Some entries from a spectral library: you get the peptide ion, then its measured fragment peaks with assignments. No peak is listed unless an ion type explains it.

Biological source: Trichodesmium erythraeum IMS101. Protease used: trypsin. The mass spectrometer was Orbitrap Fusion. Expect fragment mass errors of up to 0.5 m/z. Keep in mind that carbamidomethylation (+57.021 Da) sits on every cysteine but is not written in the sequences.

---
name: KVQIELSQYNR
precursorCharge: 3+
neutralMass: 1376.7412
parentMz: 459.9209
mass: [136.08,157.10,175.10,289.12,338.20,339.17,356.18,435.20,452.18,469.25,580.27,598.33,599.28,650.26,667.29,711.35,780.29]
relInt: [73,26,78,41,26,36,50,25,100,41,77,94,21,26,61,30,25]
label: ["Y immonium","y1-18","y1","y2","b3-18","b3-17","b3 or b6(2+)","y3-17","y3","b4","y4","b5","b5 M+1","y5-17","y5","b6","y6"]
Certainty: very high, 99%

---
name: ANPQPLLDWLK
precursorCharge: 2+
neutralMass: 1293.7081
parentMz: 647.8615
mass: [147.12,158.05,159.07,169.06,186.09,260.22,283.13,394.14,442.79,446.25,447.20,544.21,561.30,562.28,674.32,675.45,787.45,788.39,866.54,884.48,995.51,996.44,1109.53,1110.61]
relInt: [5,3,3,6,8,3,3,5,5,16,4,3,12,4,11,4,8,4,4,100,8,5,10,3]
label: ["y1","a2","W immonium","b2-17","b2","y2","b3","b4-17","y7(2+)","y3","y3 M+1","y4-17","y4","y4 M+1","y5","y5 M+1","y6","y6 M+1","y7-18","y7","y8-17","y8-17 M+1","y9","y9 M+1"]
Certainty: very high, 99%